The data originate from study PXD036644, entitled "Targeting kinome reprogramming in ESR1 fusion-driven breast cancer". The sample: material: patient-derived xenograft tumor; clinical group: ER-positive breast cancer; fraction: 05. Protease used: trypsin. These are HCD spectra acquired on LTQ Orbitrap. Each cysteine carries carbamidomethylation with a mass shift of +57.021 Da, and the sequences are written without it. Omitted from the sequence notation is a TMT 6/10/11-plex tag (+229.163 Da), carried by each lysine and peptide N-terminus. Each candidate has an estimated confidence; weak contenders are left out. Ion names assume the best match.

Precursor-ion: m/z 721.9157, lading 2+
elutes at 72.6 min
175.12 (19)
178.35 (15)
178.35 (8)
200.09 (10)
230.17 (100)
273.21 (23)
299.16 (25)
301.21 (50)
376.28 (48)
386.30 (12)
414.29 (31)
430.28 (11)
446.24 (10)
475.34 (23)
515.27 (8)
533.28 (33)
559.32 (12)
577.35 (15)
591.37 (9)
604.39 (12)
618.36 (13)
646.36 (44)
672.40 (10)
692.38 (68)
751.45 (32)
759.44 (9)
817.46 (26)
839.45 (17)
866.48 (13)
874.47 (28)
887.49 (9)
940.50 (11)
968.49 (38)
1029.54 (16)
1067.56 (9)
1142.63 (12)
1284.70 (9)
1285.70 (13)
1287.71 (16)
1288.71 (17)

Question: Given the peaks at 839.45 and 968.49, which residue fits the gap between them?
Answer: Measured gap 129.04 versus residue mass 129.04: a match to glutamate (E).

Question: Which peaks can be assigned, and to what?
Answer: 376.28 y1, 475.34 y2, 604.39 y3, 751.45 y4, 866.48 y5, 1029.54 y6, 1142.63 y7, 301.21 b1, 414.29 b2, 577.35 b3, 692.38 b4, 839.45 b5, 968.49 b6, 1067.56 b7, 273.21 a1, 386.30 a2, 940.50 a6, 230.17 intact tag

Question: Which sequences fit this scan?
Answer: ALYDFEVK
Assignment confidence: high, 99%

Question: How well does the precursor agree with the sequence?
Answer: The deviation from the calculated m/z of 721.9184 is -3.8 ppm.

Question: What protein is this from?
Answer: E3 ubiquitin-protein ligase SH3RF1 (SH3RF1, Q7Z6J0, Homo sapiens), residues 203 to 210; number of other genes with the same peptide: 1.

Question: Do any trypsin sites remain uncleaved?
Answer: The peptide contains none.